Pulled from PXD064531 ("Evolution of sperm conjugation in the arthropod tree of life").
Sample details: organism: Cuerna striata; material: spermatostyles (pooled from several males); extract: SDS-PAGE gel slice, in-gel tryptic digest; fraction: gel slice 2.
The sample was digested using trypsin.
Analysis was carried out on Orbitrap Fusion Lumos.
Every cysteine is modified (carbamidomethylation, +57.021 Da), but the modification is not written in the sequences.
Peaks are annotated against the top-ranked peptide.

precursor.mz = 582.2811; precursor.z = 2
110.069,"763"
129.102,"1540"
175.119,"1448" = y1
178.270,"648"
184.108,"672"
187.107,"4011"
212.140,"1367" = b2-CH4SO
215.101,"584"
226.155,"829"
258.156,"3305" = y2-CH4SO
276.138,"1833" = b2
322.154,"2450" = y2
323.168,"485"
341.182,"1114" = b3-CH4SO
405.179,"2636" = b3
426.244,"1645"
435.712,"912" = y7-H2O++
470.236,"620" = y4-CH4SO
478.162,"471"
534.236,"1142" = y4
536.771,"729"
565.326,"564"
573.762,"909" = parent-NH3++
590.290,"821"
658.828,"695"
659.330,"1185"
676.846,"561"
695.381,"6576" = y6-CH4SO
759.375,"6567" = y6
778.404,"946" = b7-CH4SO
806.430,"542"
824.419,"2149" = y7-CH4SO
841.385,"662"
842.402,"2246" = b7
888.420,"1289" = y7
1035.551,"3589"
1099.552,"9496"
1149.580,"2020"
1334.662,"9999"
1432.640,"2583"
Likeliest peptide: M[Oxidation]KEPKPDM[Oxidation]R
Probability: 99%
Other contenders: none in contention
Mods: oxidation on M1 and oxidation on M8
Molecular formula: C47H82N14O16S2
Mass error: +0.2 ppm
Intensity explained: 45%
Backbone bonds with an ion: 5 of 8
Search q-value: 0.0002
Observed mass: 1162.548 Da
Stretches of unproven order: M1-K2, P4-K5, P6-D7